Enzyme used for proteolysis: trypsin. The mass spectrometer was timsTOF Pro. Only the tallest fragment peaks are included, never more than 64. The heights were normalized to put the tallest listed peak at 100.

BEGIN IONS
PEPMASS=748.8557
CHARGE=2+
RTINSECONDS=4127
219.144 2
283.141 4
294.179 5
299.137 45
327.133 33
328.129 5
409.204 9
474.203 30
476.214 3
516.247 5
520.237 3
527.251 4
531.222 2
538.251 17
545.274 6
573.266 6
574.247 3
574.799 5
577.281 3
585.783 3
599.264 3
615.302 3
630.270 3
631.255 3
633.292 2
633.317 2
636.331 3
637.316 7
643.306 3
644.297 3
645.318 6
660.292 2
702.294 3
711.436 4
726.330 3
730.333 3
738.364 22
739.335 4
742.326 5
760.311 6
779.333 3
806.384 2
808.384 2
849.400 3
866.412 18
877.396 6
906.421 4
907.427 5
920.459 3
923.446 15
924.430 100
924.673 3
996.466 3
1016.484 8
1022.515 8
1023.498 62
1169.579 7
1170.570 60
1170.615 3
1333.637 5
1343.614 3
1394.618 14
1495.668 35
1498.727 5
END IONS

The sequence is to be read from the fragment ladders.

Converting the precursor at m/z 748.8557 (2+) to neutral mass gives 1495.697 Da.

Stepping through the y ions from the C-terminus, beginning from water plus a proton (19.018):
y2 294.179: +275.161 = a gap that may be F + K (this step gives no order)
y3 409.204: +115.025 = D
y4 538.251: +129.047 = E
y5 637.316: +99.065 = V
y6 738.364: +101.048 = T
y? 924.430: +186.066 = a gap that may be W, or A + D, or E + G (this step gives no order)
y? 1023.498: +99.068 = V
y? 1170.570: +147.072 = F
y? 1333.637: +163.067 = Y
From the last y ion to the intact peptide (MH+): 163.07 = Y

b ions in order from the N-terminus, measured from a proton (1.007):
b2 327.133: +326.126 = perhaps Y + Y
b3 474.203: +147.070 = F
b4 573.266: +99.063 = V

That gives YYFV[186.066 Da]TVED[275.161 Da]; these steps do not settle the rest.

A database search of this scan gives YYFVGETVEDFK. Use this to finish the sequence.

GE accounts for the 186.066 gap (calc. 186.064).
FK accounts for the 275.161 gap (calc. 275.163).
The whole peptide comes to 1495.687 Da, against 1495.697 measured.

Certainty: confident, 99%
Fragment assignments: [(294.179, "y2+"), (299.137, "a2+"), (327.133, "b2+"), (409.204, "y3+"), (474.203, "b3+"), (520.237, "y4-H2O+"), (538.251, "y4+"), (545.274, "a4+"), (573.266, "b4+"), (577.281, "y10-NH3++"), (585.783, "y10++"), (637.316, "y5+"), (738.364, "y6+"), (849.400, "y7-H2O+"), (906.421, "y8-H2O+"), (924.430, "y8+"), (1023.498, "y9+"), (1170.570, "y10+"), (1333.637, "y11+")]